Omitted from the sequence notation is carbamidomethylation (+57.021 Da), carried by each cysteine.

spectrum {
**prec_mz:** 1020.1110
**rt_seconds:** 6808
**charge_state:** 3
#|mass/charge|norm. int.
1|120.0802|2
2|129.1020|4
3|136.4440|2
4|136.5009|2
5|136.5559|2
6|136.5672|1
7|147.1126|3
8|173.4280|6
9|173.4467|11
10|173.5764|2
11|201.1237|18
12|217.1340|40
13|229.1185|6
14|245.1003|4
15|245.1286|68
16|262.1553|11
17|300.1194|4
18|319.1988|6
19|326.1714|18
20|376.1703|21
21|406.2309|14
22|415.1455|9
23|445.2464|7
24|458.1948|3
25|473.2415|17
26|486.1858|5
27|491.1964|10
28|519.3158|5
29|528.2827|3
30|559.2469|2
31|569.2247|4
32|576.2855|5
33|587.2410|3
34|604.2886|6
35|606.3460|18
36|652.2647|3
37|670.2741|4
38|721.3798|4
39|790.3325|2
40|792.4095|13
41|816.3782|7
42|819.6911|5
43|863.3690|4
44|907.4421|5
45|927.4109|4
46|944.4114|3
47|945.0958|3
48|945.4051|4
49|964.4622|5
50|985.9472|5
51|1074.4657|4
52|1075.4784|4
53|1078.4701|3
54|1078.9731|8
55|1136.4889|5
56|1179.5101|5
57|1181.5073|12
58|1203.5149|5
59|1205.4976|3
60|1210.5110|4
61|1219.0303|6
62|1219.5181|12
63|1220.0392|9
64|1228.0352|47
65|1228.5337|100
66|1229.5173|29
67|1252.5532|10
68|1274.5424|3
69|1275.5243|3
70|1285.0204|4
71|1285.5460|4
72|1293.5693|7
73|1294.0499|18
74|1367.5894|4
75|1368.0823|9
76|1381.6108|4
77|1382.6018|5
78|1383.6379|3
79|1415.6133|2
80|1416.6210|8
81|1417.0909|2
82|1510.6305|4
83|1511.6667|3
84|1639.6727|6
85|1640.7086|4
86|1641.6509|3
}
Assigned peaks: y1 147.1126, y3 319.1988, y4 406.2309, y5 519.3158, y6 606.3460, y7 721.3798, y8 792.4095, y9 907.4421, y10 964.4622, y12 1181.5073, y13 1252.5532, y14 1381.6108, y15 1510.6305, y16 1639.6727, y21++ 1078.4701, y23++ 1179.5101, y24++ 1228.0352, y25++ 1293.5693, y27++ 1415.6133, b2 229.1185, b3 326.1714, b4 473.2415, b5 604.2886, y1-H2O 129.1020, y24-H2O++ 1219.0303, y24-NH3++ 1219.5181, y25-NH3++ 1285.0204, a2 201.1237, a4 445.2464, a5 576.2855, internal-PSD 300.1194, internal-PFM 376.1703, internal-PSDD 415.1455, internal-PSDDA 486.1858, imm(F) 120.0802, y24++ isotope 1228.5337
Candidate: DLPFMPSDDATTKEEEACGGDADSLSTAK (0.99)
Elemental formula: C125H196N32O53S2; Theoretical neutral mass: 3057.3067 Da; Bonds covered: 20 of 28; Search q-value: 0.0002; Organism: Mus musculus; Precursor neutral mass: 3057.311 Da; Residues whose order the peaks leave open: D1-L2, S7-D8, D9-K13, C18-G19, T27-A28

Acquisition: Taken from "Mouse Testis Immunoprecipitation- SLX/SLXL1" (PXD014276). Sample from Mus musculus. Conditions of this sample: material: testis lysate; treatment: SLX/SLXL1 antibody immunoprecipitation. Peptides were generated by digestion with trypsin. Method used for fragmentation: HCD.